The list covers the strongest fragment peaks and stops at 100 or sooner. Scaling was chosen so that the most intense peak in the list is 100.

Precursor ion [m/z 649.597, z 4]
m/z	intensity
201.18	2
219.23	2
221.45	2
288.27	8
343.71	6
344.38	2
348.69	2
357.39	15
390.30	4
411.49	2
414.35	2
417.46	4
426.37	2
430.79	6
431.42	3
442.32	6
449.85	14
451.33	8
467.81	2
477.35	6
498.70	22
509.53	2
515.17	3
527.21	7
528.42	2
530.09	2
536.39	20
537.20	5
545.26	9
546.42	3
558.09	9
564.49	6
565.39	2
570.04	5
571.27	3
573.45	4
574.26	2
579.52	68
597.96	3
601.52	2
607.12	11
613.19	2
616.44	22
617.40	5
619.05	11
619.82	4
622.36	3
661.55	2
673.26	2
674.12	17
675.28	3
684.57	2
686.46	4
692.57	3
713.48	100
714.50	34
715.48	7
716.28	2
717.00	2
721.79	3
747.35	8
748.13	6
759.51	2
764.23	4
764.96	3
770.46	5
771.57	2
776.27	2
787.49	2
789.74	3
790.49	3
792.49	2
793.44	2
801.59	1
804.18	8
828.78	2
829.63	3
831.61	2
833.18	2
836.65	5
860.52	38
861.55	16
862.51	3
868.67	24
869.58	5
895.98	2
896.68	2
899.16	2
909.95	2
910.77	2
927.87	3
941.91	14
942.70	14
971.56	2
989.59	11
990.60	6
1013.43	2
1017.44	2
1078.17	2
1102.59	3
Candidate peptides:
1) (itraq8)-HEDLK(itraq8)DM(ox)LEFPAQELR (confident)
Modifications: an iTRAQ 8-plex tag on the N-terminus, an iTRAQ 8-plex tag on K5 and oxidation on M7
Share of listed intensity explained: 58%
Precursor neutral mass: 2594.359 Da
Order not shown by the fragments: E2-D3, K5-M7, Q13-E14, L15-R16
Fragment ions: 288.27 [y2] | 357.39 [y6^2] | 442.32 [b1] | 536.39 [b8^3] | 545.26 [y4] | 546.42 [y4 iso1] | 579.52 [b9^3] | 616.44 [y5] | 617.40 [y5 iso1] | 674.12 [b6^2 or y11-H2O^2] | 686.46 [b3] | 713.48 [y6] | 714.50 [y6 iso1] | 804.18 [b8^2] | 860.52 [y7] | 861.55 [y7 iso1] | 868.67 [b9^2] | 899.16 [y12^2] | 941.91 [b10^2] | 989.59 [y8] | 1102.59 [y9]

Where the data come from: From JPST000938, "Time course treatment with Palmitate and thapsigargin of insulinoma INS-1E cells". The sample was sourced from Rattus rattus. Experimental condition: material: INS-1E insulinoma cells; strain: INS-1E. Digestion protease: trypsin. The fragmentation method was CID, and the measurements were made on LTQ Orbitrap Velos. Low-resolution MS/MS; allow 0.5 m/z on fragment masses.